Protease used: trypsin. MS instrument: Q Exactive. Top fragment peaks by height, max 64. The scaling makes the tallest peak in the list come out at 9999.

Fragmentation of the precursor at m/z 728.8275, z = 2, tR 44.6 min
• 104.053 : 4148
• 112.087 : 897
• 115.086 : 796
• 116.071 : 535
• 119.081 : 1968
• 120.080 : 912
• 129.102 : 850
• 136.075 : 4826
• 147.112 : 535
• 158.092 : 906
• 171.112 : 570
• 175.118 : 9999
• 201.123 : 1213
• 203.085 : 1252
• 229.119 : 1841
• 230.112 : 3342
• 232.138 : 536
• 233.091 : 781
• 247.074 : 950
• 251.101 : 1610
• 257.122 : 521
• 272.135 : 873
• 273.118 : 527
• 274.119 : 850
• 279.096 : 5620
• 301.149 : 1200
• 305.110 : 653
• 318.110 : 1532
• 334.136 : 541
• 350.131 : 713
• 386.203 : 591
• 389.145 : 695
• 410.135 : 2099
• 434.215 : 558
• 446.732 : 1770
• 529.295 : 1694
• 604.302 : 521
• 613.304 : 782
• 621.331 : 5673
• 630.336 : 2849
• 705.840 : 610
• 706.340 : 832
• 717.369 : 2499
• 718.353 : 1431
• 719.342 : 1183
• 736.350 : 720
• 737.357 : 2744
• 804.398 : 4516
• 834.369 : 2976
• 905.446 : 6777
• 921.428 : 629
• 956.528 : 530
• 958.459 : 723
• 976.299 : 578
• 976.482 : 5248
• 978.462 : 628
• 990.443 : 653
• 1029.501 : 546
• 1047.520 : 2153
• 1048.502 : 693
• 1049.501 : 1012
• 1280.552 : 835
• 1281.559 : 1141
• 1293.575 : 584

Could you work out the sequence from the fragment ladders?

Precursor: m/z 728.8275; charge: 2+; neutral mass: 1455.640 Da.

Starting from water plus a proton (19.018), the y series reads from the C-terminus:
y1 175.118: +156.100 = R
y3 434.215: +259.097 = a gap that could be C + R, or M + Q
y5 630.336: +196.121 = a gap that could be P + V
y6 717.369: +87.033 = S
y7 804.398: +87.029 = S
y8 905.446: +101.048 = T
y9 976.482: +71.036 = A
y10 1047.520: +71.038 = A
y12 1293.575: +246.055 = a gap that could be D + M
From the final y ion to the whole peptide (MH+): 163.07 = Y

The b series goes from the N-terminus, and its starting value is a proton (1.007):
b2 279.096: +278.089 = a gap that could be D + Y, or M + M(+15.99)
b3 410.135: +131.039 = M

b 279.096 plus y 1293.575 differs from the neutral mass plus two protons by 115.02 = D

So far the sequence reads YDMAATSS<gap 196.121><gap 259.097>R, with masses in place of the unread parts.

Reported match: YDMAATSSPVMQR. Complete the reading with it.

PV accounts for the 196.121 gap (calc. 196.121).
MQ accounts for the 259.097 gap (calc. 259.099).
Total: 1455.649 Da calculated, 1455.640 Da from the precursor.

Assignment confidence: firm
Ion assignments:
immonium M	104.053
immonium R-NH3	112.087
immonium Y	136.075
y1-NH3	158.092
y1	175.118
int. MA	203.085
int. DM	247.074
a2	251.101
int. MAA	274.119
b2	279.096
int. DMA	318.110
int. DMAA	389.145
b3	410.135
y3	434.215
y5-NH3	613.304
y5	630.336
y6	717.369
y7	804.398
y8	905.446
y9	976.482
y10-H2O	1029.501
y10	1047.520
y12	1293.575